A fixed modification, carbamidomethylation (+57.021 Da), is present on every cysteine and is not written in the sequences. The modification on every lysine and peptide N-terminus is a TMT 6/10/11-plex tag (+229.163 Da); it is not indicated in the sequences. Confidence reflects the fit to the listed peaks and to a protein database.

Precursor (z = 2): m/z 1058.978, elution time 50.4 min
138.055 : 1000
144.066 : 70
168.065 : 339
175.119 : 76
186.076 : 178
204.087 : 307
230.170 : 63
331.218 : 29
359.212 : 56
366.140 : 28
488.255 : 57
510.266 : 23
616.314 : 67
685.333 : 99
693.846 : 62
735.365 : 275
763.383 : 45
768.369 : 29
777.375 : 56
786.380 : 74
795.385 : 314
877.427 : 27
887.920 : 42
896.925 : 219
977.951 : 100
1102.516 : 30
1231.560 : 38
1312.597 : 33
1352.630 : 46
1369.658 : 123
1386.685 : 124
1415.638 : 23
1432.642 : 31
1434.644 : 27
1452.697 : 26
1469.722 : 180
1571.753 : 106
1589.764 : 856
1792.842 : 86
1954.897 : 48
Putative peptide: EEQFN(+730.26)STFR (high)
Modifications: an N-glycan of composition HexNAc2Hex2 on N5; Matched intensity: 77%; Backbone bonds with an ion: 6 of 8; Protein: Immunoglobulin heavy constant gamma 2 (IGHG2, P01859); Location: 172-180; Measured neutral mass: 2115.941 Da; Order not fixed by the main ion series: S6-F8
Peak annotations: 175.119 (y(1)), 510.266 (y(4)), 359.212 (b(1)), 488.255 (b(2)), 616.314 (b(3)), 763.383 (b(4)), 877.427 (b(5)), 331.218 (a(1)), 138.055 (oxonium HexNAc fragment), 144.066 (oxonium HexNAc fragment), 168.065 (oxonium HexNAc-2H2O), 186.076 (oxonium HexNAc-H2O), 204.087 (oxonium HexNAc), 366.140 (oxonium HexHexNAc), 693.846 (Y0++), 795.385 (Y1++), 896.925 (Y2++), 977.951 (Y3++), 1386.685 (Y0), 1589.764 (Y1), 1792.842 (Y2), 1954.897 (Y3), 230.170 (cleaved tag)

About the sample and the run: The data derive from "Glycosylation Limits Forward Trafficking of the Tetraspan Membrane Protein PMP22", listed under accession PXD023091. Sample: Homo sapiens. Sample conditions: strain: HEK293; material: cell lysate; treatment: anti-myc co-immunoprecipitation (PMP22 bait); extract: anti-myc immunoprecipitate; method: TMT 6-plex, MudPIT LC-MS/MS. The protease used was trypsin. Fragmentation by HCD.